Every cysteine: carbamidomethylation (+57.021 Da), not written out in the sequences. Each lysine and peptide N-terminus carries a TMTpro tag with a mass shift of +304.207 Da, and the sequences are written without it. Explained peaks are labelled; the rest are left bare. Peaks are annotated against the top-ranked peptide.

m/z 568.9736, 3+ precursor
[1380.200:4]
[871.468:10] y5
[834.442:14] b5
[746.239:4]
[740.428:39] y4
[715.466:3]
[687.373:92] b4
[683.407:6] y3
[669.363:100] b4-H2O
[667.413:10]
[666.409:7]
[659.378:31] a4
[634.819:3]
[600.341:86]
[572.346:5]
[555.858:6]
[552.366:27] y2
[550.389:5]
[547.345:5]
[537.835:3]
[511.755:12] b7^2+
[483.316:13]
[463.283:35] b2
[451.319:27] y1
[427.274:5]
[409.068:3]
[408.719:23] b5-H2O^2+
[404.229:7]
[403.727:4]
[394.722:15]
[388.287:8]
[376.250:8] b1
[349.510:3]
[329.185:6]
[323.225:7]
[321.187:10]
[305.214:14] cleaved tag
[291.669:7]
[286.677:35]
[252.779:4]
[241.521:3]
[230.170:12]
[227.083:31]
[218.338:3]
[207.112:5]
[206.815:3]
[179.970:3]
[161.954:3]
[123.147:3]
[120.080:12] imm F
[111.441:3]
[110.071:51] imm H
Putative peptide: ASH[+15.9949]AFMGMTK
Confidence in the match: moderate, 65%
Alternative assignments: ASHAFM[+15.9949]GMTK - very weak, 30%
Neutral mass: 1703.899 Da

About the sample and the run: Digestion enzyme: trypsin. The instrument used was Orbitrap Exploris 480. Multiply charged fragments may be listed at their singly charged m/z, since the data were charge-deconvoluted.